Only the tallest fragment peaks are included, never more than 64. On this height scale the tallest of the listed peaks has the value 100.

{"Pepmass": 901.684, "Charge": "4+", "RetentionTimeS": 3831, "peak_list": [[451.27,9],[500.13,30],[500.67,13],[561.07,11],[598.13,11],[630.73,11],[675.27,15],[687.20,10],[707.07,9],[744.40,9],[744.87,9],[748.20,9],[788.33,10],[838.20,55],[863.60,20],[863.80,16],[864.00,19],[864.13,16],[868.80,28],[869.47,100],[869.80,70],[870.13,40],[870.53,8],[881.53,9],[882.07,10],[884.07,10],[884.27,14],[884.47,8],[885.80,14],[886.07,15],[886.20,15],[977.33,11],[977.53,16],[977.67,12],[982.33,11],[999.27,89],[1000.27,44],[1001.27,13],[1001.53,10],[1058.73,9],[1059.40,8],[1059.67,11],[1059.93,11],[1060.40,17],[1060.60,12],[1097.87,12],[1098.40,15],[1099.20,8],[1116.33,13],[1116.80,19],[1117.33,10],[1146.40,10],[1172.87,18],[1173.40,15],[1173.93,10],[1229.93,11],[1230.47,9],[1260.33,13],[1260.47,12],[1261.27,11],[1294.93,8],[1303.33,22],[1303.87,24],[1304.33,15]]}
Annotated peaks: 561.07 y4, 675.27 y5 +N, 788.33 y6 +L, 500.13 y8++ +PN, 1146.40 y9 +M(+15.99), 1260.47 y10 +N, 1059.67 b15++, 1116.33 b16++ +I, 1172.87 b17++ +L, 1229.93 b18++ +N, 1303.33 b19++ +M(+15.99), 884.47 y7-H2O, 1294.93 b19-NH3++, 999.27 y16++ or y8, 1261.27 y10 13C
Proposed peptide: ADNNFNK(+304.21)EQQNAFYEILNM(+15.99)PNLNEEQR
Estimated confidence: 90%
Modified residues: a TMTpro tag on K7 and oxidation on M19
Molecular formula: C148[13C]7H236N42[15N]2O53S
Theoretical neutral mass: 3602.7021 Da
Explained intensity: 24%
Source protein: Immunoglobulin G-binding protein A (spa, P38507)
Residues: 154-180
Residues whose order the peaks leave open: A1-E15, P20-N21, E24-R27

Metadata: The sample was prepared from Homo sapiens. The sample: material: pluripotent stem cell chromatin; extract: anti-PCGF3+5 chromatin immunoprecipitation (RIME). The enzyme used for digestion was trypsin. Setup: Orbitrap Fusion Lumos, CID. The fragment scans are low resolution (about ±0.5 m/z).